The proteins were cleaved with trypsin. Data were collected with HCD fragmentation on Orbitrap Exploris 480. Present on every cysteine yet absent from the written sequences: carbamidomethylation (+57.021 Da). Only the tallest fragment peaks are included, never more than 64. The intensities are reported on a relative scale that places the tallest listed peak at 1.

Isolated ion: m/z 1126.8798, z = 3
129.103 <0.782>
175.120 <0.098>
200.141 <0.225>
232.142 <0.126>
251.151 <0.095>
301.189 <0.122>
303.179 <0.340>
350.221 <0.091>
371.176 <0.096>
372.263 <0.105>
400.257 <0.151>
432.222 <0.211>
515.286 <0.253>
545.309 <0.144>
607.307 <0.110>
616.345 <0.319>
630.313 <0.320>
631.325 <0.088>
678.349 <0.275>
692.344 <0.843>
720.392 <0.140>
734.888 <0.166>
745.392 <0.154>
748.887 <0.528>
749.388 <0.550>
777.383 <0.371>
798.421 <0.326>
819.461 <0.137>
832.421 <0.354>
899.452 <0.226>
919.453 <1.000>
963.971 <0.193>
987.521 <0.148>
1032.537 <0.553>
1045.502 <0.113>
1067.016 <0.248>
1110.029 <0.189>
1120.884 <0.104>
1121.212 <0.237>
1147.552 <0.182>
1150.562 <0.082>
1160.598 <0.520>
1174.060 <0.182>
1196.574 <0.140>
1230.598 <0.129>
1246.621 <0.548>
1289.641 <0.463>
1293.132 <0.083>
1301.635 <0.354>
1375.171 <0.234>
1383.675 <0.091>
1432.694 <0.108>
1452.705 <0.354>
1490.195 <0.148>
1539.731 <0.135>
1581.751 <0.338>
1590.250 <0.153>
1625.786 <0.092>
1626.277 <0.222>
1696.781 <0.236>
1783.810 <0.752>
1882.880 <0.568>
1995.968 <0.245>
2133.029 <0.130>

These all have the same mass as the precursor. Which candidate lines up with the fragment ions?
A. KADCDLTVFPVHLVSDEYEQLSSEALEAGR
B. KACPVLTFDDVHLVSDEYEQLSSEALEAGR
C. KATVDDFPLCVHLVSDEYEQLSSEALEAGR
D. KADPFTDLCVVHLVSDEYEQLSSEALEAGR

C fits best.

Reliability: 0.99
Ion assignments:
175.120,y1+
232.142,y2+
303.179,y3+
432.222,y4+
545.309,y5+
616.345,y6+
745.392,y7+
832.421,y8+
919.453,y9+
1032.537,y10+
1160.598,y11+
1289.641,y12+
1452.705,y13+
1581.751,y14+
1696.781,y15+
1783.810,y16+
1882.880,y17+
1995.968,y18+
2133.029,y19+
1067.016,y19++
1196.574,y21++
1301.635,y23++
1375.171,y24++
1432.694,y25++
1490.195,y26++
1539.731,y27++
1590.250,y28++
1625.786,y29++
200.141,b2+
301.189,b3+
400.257,b4+
515.286,b5+
630.313,b6+
777.383,b7+
987.521,b9+
1147.552,b10+
1246.621,b11+
1383.675,b12+
692.344,b12++
748.887,b13++
798.421,b14++
899.452,b16++
963.971,b17++
1045.502,b18++
1110.029,b19++
1174.060,b20++
1230.598,b21++
1293.132,y23-NH3++
372.263,a4+
749.388,a7+
1120.884,prec-H2O+++
1121.212,prec-NH3+++
251.151,int(HL)
350.221,int(VHL)
371.176,int(PLC)
607.307,int(PLCVH)
720.392,int(PLCVHL)
1626.277,y29++ M+1